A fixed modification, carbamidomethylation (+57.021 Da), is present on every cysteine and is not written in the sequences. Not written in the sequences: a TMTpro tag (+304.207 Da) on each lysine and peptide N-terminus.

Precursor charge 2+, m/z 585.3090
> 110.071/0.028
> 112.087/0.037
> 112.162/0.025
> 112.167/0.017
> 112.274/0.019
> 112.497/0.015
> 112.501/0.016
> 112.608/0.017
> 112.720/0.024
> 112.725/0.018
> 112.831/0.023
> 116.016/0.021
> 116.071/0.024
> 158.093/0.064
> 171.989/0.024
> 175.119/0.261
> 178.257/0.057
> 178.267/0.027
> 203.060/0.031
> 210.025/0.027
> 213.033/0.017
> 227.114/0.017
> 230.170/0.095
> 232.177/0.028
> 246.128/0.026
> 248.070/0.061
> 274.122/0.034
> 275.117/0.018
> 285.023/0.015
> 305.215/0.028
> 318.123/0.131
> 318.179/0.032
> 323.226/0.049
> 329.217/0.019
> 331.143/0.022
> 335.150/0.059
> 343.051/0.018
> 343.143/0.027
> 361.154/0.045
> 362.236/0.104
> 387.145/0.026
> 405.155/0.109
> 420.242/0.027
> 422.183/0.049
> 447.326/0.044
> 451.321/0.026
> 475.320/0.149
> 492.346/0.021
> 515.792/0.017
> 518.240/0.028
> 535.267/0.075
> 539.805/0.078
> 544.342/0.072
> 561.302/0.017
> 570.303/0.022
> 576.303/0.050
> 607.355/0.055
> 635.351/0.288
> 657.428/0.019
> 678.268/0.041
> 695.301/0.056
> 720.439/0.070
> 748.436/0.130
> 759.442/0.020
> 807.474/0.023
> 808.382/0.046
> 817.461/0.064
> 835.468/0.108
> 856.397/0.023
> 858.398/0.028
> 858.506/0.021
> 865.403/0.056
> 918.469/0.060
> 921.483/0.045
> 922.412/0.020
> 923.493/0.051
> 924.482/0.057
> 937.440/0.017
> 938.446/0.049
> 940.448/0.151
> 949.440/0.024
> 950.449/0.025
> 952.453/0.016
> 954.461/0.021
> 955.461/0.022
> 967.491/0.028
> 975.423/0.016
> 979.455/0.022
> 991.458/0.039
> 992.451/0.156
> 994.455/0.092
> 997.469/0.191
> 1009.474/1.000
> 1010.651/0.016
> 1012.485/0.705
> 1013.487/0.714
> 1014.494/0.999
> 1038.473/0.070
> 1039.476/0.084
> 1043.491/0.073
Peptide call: GLCLSCR [90%] / GICLSCR [10%]
PTMs: only the fixed ones
Formula: C41[13C]7H85N13[15N]2O14S2
Precursor mass error: +1.5 ppm
Intensity explained: 26%
Cleavages seen: 6 of 6
Precursor neutral mass: 1168.603 Da
Fragment annotation under the best match:
112.09 immonium R-NH3
158.09 y1-NH3
175.12 y1
305.22 cleaved tag
318.12 y2-NH3
335.15 y2
343.14 internal CLS-H2O
361.15 internal CLS
362.24 b1
405.16 y3-NH3
422.18 y3
447.33 a2
475.32 b2
518.24 y4-NH3
535.27 y4
576.30 p-H2O++
607.36 a3
635.35 b3
678.27 y5-NH3
695.30 y5
720.44 a4
748.44 b4
807.47 a5
808.38 y6
817.46 b5-H2O
835.47 b5

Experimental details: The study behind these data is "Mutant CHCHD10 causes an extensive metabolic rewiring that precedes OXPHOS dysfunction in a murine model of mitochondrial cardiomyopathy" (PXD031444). Sample from Mus musculus. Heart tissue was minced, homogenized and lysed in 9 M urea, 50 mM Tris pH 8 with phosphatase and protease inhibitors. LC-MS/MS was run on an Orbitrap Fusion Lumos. Experimental condition: material: heart. Protein digestion was performed with trypsin. Acquired on Orbitrap Fusion Lumos with HCD.